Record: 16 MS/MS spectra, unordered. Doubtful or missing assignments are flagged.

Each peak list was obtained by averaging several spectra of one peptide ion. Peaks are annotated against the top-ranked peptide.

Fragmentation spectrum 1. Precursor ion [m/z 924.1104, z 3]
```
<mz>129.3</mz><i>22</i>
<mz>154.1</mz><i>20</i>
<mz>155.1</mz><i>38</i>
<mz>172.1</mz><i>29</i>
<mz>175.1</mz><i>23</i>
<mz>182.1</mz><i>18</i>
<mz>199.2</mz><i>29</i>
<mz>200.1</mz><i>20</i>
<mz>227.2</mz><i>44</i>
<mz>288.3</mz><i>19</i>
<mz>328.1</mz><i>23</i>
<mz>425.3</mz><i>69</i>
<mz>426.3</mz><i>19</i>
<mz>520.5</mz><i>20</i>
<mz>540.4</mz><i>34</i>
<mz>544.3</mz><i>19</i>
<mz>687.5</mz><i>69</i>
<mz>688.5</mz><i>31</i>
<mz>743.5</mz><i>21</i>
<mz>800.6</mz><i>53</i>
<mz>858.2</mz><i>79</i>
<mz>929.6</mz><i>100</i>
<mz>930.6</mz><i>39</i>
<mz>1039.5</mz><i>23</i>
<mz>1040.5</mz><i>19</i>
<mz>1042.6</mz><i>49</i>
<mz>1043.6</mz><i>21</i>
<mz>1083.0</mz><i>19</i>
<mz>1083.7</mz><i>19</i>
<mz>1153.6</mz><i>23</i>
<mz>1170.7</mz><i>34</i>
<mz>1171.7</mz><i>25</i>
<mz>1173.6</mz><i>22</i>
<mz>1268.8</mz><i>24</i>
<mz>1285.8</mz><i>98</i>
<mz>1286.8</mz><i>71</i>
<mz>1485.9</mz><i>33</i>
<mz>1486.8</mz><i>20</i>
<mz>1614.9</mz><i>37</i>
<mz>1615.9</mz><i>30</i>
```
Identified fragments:
m/z 175.1: y1
m/z 288.3: y2
m/z 425.3: y3
m/z 540.4: y4
m/z 687.5: y5
m/z 800.6: y6
m/z 929.6: y7
m/z 1042.6: y8
m/z 1170.7: y9
m/z 1285.8: y10
m/z 1485.9: y12
m/z 1614.9: y13
m/z 1153.6: y9-NH3
m/z 1268.8: y10-NH3
m/z 182.1: b2-H2O
m/z 1039.5: b10-H2O
m/z 172.1: a2
m/z 688.5: y5 isotope
m/z 930.6: y7 isotope
m/z 1043.6: y8 isotope
m/z 1171.7: y9 isotope
m/z 1286.8: y10 isotope
m/z 1486.8: y12 isotope
m/z 1615.9: y13 isotope
Peptide call: QAPETTDENAVESIDQLEIFDHIR, probability 0.99
Calculated monoisotopic mass: 2769.3093 Da

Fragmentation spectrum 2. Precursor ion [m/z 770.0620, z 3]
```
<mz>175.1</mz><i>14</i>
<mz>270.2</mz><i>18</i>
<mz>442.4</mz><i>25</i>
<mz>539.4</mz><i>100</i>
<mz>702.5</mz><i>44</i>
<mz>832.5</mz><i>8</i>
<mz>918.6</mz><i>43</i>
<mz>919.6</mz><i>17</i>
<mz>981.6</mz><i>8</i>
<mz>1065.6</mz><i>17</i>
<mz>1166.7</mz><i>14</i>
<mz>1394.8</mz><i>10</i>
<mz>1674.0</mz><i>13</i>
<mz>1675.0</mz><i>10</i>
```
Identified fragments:
m/z 175.1: y1
m/z 442.4: y4
m/z 539.4: y5
m/z 270.2: y5++
m/z 702.5: y6
m/z 918.6: y8
m/z 1065.6: y9
m/z 1166.7: y10
m/z 1394.8: y12
m/z 919.6: y8 isotope
Peptide call: MIPTKPM[Oxidation]VVETFSQ[Deamidated]YPPLGR, probability 0.55 or M[Oxidation]IPTKPMVVETFSQ[Deamidated]YPPLGR, probability 0.35
Same sequence; the site is what is uncertain.

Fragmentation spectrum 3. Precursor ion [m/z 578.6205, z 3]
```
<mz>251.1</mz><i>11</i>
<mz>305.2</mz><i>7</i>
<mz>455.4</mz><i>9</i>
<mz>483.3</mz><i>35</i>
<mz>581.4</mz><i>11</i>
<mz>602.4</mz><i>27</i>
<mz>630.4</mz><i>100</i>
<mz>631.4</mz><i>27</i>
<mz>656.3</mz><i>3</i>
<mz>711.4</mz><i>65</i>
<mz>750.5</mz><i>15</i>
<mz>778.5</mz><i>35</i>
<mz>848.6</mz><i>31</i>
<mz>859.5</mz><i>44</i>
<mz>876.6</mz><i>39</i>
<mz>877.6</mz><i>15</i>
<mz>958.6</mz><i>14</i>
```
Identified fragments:
m/z 711.4: y5
m/z 483.3: b5
m/z 630.4: b6
m/z 876.6: b8
m/z 305.2: y2-NH3
m/z 455.4: a5
m/z 602.4: a6
m/z 631.4: b6 isotope
m/z 877.6: b8 isotope
Peptide call: RAPSAFFVFMEEFR, probability 0.90
Calculated monoisotopic mass: 1732.8395 Da

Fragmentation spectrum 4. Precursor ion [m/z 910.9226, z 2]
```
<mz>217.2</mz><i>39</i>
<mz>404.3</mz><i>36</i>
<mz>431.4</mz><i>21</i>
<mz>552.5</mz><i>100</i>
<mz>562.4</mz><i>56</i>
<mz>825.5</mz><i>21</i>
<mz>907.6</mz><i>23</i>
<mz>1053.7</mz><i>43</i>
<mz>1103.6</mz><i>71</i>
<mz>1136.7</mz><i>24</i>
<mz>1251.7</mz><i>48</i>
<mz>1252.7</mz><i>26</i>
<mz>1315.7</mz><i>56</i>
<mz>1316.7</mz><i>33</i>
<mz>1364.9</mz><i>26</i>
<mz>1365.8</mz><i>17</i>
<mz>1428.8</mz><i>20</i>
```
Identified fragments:
m/z 404.3: y4
m/z 562.4: y6
m/z 1053.7: y11
m/z 1315.7: y13
m/z 1428.8: y14
m/z 1103.6: b9
m/z 217.2: y2-NH3
m/z 1316.7: y13 isotope
Peptide call: NFMIDFMM[Oxidation]GGVSAAVSK, probability 0.60 or NFMIDFM[Oxidation]MGGVSAAVSK, probability 0.30
Same sequence; the site is what is uncertain.

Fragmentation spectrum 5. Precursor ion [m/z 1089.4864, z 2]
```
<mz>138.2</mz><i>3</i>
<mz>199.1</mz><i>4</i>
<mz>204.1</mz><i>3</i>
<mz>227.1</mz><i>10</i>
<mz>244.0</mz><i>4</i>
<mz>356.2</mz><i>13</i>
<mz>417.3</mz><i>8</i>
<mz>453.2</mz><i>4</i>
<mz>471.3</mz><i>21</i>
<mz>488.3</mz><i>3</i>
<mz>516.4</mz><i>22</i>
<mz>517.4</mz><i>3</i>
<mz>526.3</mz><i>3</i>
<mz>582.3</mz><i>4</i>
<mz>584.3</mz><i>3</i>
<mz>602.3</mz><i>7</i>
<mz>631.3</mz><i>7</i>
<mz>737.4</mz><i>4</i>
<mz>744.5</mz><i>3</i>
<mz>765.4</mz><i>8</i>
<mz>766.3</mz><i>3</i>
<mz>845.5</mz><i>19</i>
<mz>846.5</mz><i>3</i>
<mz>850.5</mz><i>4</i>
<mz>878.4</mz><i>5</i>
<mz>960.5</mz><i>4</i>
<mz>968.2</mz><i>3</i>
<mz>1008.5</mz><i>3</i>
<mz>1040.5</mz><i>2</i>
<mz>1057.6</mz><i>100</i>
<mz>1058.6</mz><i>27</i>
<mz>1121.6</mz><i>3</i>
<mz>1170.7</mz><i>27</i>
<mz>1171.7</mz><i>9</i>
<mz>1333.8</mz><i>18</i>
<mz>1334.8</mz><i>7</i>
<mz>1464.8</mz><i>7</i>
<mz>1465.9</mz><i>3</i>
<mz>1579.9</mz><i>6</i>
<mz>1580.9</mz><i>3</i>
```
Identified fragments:
m/z 417.3: y5
m/z 516.4: y6
m/z 631.3: y7
m/z 744.5: y8
m/z 845.5: y9
m/z 960.5: y10
m/z 1057.6: y11
m/z 1170.7: y12
m/z 1333.8: y13
m/z 1464.8: y14
m/z 1579.9: y15
m/z 968.2: y18++
m/z 244.0: b2
m/z 1008.5: b8
m/z 1121.6: b9
m/z 1040.5: y11-NH3
m/z 227.1: b2-NH3
m/z 453.2: b4-NH3
m/z 582.3: b5-NH3
m/z 517.4: y6 isotope
m/z 846.5: y9 isotope
m/z 1058.6: y11 isotope
m/z 1171.7: y12 isotope
m/z 1334.8: y13 isotope
m/z 1465.9: y14 isotope
m/z 1580.9: y15 isotope
Peptide call: NEPEEDMYLPDTIDVGGAGR, probability 0.99
Calculated monoisotopic mass: 2176.9583 Da

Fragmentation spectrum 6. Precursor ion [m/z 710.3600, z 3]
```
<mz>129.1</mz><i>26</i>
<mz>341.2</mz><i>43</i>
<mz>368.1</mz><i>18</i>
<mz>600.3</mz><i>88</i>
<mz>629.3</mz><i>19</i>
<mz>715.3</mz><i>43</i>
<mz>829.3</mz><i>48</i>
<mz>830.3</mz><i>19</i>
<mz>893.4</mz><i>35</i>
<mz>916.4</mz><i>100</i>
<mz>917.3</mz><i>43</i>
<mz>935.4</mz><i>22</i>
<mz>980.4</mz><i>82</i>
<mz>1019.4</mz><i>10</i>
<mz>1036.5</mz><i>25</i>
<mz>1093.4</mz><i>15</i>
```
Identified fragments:
m/z 893.4: y8
m/z 980.4: y9
m/z 1093.4: y10
m/z 935.4: b9
m/z 1036.5: b10
m/z 1019.4: b10-NH3
m/z 629.3: y18-H2O+++ or y18-NH3+++
Peptide call: LIHDDKGGVTISNDGATIM[Oxidation]R, probability 0.60 or other, probability 0.40

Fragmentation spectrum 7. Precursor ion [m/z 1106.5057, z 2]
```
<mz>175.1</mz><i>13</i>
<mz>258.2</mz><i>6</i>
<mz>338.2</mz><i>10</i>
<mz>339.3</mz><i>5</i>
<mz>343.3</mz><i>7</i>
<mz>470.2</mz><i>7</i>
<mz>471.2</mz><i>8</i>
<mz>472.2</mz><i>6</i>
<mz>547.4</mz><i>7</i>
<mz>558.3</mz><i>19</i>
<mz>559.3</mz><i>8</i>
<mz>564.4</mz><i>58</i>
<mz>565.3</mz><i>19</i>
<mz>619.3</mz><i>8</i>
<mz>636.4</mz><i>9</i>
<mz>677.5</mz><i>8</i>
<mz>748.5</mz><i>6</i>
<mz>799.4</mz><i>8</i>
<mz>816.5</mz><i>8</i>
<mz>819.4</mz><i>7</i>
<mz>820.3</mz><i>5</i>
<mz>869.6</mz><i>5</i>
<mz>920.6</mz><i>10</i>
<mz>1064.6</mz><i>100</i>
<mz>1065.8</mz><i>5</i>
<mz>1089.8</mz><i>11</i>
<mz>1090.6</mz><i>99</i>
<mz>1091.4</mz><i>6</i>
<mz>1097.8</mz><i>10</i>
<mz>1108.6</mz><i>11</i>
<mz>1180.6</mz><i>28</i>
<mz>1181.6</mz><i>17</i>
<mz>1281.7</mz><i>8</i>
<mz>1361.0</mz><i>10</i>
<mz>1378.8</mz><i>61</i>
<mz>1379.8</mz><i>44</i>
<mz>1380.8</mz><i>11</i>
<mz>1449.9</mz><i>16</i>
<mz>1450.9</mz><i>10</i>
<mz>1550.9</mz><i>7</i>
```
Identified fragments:
m/z 175.1: y1
m/z 338.2: y2
m/z 564.4: y4
m/z 677.5: y5
m/z 748.5: y6
m/z 1180.6: y10
m/z 1281.7: y11
m/z 1378.8: y12
m/z 1449.9: y13
m/z 1550.9: y14
m/z 258.2: b2
m/z 470.2: b4-H2O
m/z 471.2: b4-NH3
m/z 558.3: b5-NH3
m/z 816.5: b8-H2O
m/z 920.6: y8 or y17++
m/z 1097.8: precursor-H2O++
m/z 559.3: b5-NH3 isotope
m/z 565.3: y4 isotope
m/z 1181.6: y10 isotope
m/z 1379.8: y12 isotope
m/z 1450.9: y13 isotope
Peptide call: QEDDSSTAPTPYTAAIPEYR, probability 0.99
Calculated monoisotopic mass: 2210.9968 Da

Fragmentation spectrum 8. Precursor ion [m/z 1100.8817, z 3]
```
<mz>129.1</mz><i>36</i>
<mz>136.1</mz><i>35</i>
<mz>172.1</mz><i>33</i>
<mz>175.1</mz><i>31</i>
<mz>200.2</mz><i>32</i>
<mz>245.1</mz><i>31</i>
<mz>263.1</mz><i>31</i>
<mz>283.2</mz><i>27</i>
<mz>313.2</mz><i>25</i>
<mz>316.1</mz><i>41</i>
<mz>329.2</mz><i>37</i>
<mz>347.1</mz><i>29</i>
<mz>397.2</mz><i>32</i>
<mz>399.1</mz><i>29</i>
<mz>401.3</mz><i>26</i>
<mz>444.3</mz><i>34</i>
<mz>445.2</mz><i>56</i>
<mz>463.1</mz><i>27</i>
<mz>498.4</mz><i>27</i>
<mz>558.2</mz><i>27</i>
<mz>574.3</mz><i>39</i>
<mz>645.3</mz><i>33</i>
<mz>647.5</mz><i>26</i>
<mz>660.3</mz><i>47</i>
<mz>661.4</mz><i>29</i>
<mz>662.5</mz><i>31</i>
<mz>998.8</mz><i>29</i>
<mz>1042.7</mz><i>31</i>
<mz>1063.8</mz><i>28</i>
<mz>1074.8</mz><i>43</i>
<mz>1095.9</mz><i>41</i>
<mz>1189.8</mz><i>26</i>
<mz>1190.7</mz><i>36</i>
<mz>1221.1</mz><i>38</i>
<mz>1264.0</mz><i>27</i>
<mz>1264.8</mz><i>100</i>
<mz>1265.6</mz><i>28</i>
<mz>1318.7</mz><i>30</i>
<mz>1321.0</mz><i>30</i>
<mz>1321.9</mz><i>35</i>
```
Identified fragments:
m/z 175.1: y1
m/z 401.3: y3
m/z 660.3: y5
m/z 1074.8: y9
m/z 1189.8: y10
m/z 1264.0: y22++
m/z 200.2: b2
m/z 347.1: b3
m/z 662.5: b6
m/z 1264.8: b23++
m/z 329.2: b3-H2O
m/z 445.2: b4-NH3
m/z 574.3: b5-NH3
m/z 172.1: a2
m/z 444.3: b4-H2O or y7++
m/z 136.1: imm(Y)
Peptide call: QAFDEAISQLDTLGEDSYKDSTLIMQLLR, probability 0.90
Calculated monoisotopic mass: 3299.6231 Da

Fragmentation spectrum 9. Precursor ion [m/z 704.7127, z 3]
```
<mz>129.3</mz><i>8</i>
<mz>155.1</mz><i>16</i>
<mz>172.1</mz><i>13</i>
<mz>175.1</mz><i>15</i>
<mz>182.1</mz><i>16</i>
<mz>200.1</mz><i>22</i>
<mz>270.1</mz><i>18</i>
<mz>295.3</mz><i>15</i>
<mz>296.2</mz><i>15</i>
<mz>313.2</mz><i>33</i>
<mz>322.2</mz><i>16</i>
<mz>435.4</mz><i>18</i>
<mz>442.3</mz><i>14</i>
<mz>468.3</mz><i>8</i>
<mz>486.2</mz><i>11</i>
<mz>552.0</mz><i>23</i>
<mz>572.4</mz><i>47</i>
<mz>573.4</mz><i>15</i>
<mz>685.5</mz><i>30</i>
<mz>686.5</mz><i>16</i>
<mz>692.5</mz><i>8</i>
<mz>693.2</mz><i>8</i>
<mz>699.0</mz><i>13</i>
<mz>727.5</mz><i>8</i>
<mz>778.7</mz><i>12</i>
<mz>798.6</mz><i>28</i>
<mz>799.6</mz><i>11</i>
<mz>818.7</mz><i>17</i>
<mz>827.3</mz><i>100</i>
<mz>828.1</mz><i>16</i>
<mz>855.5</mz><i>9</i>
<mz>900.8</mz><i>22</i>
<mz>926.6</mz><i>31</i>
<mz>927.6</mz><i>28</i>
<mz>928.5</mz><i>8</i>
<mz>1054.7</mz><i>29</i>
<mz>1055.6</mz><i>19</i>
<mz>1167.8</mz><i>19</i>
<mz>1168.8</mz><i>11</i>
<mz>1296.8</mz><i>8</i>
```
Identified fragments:
m/z 175.1: y1
m/z 322.2: y2
m/z 435.4: y3
m/z 572.4: y4
m/z 685.5: y5
m/z 798.6: y6
m/z 926.6: y7
m/z 1054.7: y8
m/z 1167.8: y9
m/z 692.5: y11++
m/z 778.7: y13++
m/z 827.3: y14++
m/z 552.0: y14+++
m/z 900.8: y15++
m/z 200.1: b2
m/z 313.2: b3
m/z 182.1: b2-H2O
m/z 295.3: b3-H2O
m/z 442.3: b4-H2O
m/z 172.1: a2
m/z 699.0: precursor-H2O+++
m/z 573.4: y4 isotope
m/z 686.5: y5 isotope
m/z 799.6: y6 isotope
m/z 1055.6: y8 isotope
m/z 1168.8: y9 isotope
Peptide call: QALFPGDSELQQLLHIFR, probability 0.99
Calculated monoisotopic mass: 2111.1164 Da

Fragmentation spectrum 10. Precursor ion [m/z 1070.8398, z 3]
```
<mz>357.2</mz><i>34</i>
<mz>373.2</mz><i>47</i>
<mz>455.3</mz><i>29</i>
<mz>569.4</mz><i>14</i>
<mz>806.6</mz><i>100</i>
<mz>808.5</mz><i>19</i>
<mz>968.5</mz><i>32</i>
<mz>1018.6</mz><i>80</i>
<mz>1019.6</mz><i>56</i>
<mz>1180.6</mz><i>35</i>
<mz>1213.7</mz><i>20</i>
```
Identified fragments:
m/z 806.6: y7
m/z 1018.6: y9
m/z 357.2: b4
m/z 569.4: b6
m/z 1019.6: y9 isotope
Peptide call: LGADPDC[Carbamidomethyl]ILNGVPLEDFGN[Deamidated]GHPDPNLTYAK, probability 0.30 or LGADPDC[Carbamidomethyl]ILN[Deamidated]GVPLEDFGNGHPDPNLTYAK, probability 0.25 or other, probability 0.45
Same sequence; the site is what is uncertain.

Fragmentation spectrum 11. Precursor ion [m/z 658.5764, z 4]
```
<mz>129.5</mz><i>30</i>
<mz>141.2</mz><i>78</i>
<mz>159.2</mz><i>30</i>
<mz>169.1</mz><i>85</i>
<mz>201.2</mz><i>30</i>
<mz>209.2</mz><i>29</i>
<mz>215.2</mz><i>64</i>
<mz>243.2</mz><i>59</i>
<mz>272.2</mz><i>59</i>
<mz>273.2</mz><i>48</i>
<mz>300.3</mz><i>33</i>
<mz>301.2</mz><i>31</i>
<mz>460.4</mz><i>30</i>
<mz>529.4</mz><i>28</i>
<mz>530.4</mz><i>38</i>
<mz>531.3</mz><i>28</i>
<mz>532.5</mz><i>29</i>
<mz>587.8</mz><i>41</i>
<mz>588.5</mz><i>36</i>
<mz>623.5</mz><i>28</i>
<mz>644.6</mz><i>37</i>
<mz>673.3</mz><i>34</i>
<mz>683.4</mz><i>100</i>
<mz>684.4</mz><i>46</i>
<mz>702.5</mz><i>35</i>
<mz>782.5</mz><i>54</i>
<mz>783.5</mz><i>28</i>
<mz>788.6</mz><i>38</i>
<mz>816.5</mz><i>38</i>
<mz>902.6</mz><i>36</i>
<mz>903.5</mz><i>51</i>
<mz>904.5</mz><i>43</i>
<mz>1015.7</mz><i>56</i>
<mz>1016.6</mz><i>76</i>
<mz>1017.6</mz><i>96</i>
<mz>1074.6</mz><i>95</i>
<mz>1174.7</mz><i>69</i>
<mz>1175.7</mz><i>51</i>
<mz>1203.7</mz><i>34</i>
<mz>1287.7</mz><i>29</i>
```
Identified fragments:
m/z 683.4: y7
m/z 782.5: y8
m/z 460.4: y9++
m/z 1174.7: y12
m/z 1287.7: y13
m/z 644.6: y13++
m/z 532.5: y16+++
m/z 169.1: b2
m/z 623.5: b12++
m/z 141.2: a2
m/z 684.4: y7 isotope
m/z 783.5: y8 isotope
m/z 1175.7: y12 isotope
Peptide call: PAEGFTTFADAHVLPASHVSYAAGSK, probability 0.90
Calculated monoisotopic mass: 2630.2765 Da

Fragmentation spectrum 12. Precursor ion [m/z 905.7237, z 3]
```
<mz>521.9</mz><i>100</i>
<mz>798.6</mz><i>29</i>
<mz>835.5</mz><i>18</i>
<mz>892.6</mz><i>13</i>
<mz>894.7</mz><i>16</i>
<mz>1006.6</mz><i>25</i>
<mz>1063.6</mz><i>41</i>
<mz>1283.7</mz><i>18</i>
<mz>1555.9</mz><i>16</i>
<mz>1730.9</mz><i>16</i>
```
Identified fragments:
m/z 835.5: y9
m/z 892.6: y10
m/z 1006.6: y12
m/z 1063.6: y13
m/z 1283.7: y15
m/z 1730.9: y20
m/z 521.9: b10++
m/z 798.6: b15++
Peptide call: RDFGDADAHGFEGGYGGGGGGFGDGGVAR, probability 0.90
Calculated monoisotopic mass: 2714.1494 Da

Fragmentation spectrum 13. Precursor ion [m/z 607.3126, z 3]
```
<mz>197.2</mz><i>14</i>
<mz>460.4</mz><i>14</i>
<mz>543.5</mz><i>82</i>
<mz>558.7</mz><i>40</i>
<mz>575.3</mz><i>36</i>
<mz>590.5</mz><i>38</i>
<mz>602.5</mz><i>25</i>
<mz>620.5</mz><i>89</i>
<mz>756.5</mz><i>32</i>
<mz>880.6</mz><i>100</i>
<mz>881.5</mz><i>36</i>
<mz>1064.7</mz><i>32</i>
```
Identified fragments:
m/z 620.5: y5
m/z 880.6: y7
m/z 1064.7: y9
m/z 756.5: b7
m/z 602.5: y5-H2O or b6-NH3
m/z 881.5: y7 isotope
Peptide call: NPVHNGHALLM[Oxidation]TDTRK, probability 0.60 or other, probability 0.40

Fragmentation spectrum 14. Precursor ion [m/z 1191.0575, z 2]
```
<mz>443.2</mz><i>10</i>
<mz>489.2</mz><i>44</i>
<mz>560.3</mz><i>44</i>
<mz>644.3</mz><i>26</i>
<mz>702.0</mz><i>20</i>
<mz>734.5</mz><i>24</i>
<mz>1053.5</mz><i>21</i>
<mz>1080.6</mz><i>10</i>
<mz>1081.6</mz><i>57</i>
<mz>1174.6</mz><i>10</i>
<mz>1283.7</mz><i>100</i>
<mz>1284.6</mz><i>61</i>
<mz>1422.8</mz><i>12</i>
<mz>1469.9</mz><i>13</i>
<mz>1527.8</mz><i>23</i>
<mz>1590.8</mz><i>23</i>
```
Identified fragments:
m/z 1283.7: y11
m/z 1590.8: y14
m/z 702.0: y12-H2O++
m/z 489.2: b4-NH3
m/z 560.3: b5-NH3
m/z 1080.6: b10-H2O
m/z 1081.6: b10-NH3
m/z 1284.6: y11 isotope
Peptide call: QDFDATIGIHPTSAEEFVTM[Oxidation]R, probability 0.60 or other, probability 0.40

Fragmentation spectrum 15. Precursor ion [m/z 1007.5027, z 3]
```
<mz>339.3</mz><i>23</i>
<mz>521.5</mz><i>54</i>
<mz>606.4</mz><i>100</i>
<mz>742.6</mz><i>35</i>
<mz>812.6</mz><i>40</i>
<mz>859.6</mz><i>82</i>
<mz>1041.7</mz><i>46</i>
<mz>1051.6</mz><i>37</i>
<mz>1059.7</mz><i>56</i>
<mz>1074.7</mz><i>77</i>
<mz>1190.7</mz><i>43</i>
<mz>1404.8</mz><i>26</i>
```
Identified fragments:
m/z 1074.7: y9
m/z 1404.8: y12
m/z 606.4: b5
m/z 859.6: b8
m/z 1059.7: b10
m/z 1190.7: b11
m/z 742.6: b7-H2O
m/z 1041.7: b10-H2O
Peptide call: LLHNQPGVLSMANSGPDTNGSQFFITFK, probability 0.60 or other, probability 0.40

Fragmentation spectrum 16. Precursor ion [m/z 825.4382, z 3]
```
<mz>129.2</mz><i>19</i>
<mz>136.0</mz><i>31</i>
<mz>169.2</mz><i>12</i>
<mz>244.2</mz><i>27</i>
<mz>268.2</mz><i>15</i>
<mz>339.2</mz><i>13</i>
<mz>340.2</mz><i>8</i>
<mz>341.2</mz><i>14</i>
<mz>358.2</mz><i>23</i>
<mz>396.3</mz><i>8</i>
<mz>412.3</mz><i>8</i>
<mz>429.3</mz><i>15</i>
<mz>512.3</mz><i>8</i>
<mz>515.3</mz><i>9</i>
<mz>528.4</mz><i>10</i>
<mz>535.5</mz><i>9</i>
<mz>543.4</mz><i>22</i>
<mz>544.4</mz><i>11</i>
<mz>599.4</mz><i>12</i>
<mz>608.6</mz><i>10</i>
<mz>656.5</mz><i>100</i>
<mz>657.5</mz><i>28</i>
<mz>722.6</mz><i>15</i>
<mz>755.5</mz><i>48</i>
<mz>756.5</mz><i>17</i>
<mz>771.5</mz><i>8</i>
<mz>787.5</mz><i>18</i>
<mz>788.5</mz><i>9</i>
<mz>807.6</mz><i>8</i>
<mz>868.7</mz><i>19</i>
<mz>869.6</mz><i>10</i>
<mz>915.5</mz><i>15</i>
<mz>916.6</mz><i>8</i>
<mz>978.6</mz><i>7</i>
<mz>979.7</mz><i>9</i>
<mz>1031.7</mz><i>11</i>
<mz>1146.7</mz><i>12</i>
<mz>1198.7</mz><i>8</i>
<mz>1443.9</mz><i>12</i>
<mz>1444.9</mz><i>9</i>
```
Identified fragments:
m/z 244.2: y2
m/z 358.2: y3
m/z 429.3: y4
m/z 528.4: y5
m/z 599.4: y6
m/z 755.5: y8
m/z 868.7: y9
m/z 1031.7: y10
m/z 1146.7: y11
m/z 169.2: b2
m/z 268.2: b3
m/z 339.2: b4
m/z 396.3: b5
m/z 543.4: b6
m/z 787.5: b8
m/z 608.6: b11++
m/z 1443.9: b13
m/z 722.6: b13++
m/z 129.2: y1-H2O
m/z 341.2: y3-NH3
m/z 412.3: y4-NH3
m/z 1198.7: b11-NH3
m/z 656.5: y7 or b7
m/z 136.0: imm(Y)
m/z 756.5: y8 isotope
m/z 788.5: b8 isotope
m/z 869.6: y9 isotope
m/z 1444.9: b13 isotope
Peptide call: PAVAGFLMQ[Deamidated]K[Acetyl]ELDYLVGAVANPK, probability 0.99
Calculated monoisotopic mass: 2473.2927 Da

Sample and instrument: Sample: Zea mays. Fragmentation was done with HCD. Expect fragment mass errors of up to 0.5 m/z.